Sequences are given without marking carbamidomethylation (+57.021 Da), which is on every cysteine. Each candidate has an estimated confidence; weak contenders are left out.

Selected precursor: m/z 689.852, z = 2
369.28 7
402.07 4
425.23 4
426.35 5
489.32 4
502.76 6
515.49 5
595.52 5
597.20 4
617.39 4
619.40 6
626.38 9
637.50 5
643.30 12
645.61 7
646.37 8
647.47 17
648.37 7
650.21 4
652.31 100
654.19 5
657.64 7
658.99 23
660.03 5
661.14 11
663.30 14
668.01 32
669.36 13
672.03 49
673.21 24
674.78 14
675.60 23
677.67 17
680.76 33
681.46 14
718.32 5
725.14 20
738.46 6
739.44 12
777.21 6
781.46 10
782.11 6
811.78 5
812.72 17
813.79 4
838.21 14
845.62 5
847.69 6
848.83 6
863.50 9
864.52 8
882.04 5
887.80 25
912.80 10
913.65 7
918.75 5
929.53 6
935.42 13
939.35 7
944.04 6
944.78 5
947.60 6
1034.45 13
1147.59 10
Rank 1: unassigned
Neutral mass: 1377.689 Da

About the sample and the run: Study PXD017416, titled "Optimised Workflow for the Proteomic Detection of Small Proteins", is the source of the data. Sample origin: Bacillus subtilis subsp. subtilis str. 168. The sample: strain: 168 trp+; material: cells; extract: Lys-C digest; method: LTQ Orbitrap Elite, CID. Frag. method: CID. Expect fragment mass errors of up to 0.5 m/z.